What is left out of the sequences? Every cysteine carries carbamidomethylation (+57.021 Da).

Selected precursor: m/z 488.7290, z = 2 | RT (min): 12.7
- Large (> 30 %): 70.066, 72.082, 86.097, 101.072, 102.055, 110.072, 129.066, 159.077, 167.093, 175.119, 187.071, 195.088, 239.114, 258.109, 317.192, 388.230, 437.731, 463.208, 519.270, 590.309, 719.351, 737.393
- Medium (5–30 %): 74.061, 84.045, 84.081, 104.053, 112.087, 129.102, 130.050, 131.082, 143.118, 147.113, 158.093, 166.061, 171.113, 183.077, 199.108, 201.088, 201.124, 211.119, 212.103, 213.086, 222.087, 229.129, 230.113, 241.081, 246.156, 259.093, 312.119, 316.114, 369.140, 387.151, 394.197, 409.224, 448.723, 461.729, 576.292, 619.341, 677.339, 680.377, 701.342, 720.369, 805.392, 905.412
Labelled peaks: E-H2O immonium 84.045, a2 101.072, E immonium 102.055, M immonium 104.053, R-NH3 immonium 112.087, b2 129.066, y1-NH3 158.093, y1 175.119, y2-NH3 229.129, a3 230.113, y2 246.156, b3 258.109, int(GEE) 316.114, y3 317.192, b4-H2O 369.140, b4 387.151, y4 388.230, y5 519.270, y6 590.309, y7-H2O 701.342, y7 719.351, y9 905.412
Proposed peptide: AGEEAMAAAR, 0.99
Chemical formula: C38H65N13O15S
Monoisotopic mass: 975.4444 Da
Precursor mass error: -1.0 ppm
Share of listed intensity explained: 43%
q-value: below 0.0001
Organism: Myxococcus xanthus
Observed mass: 975.443 Da

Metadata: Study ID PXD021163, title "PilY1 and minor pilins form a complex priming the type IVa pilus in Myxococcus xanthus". The sample was sourced from Myxococcus xanthus DK 1622. Sample details: strain: DK1622 derivative. Enzyme: trypsin. Data acquired on Q Exactive.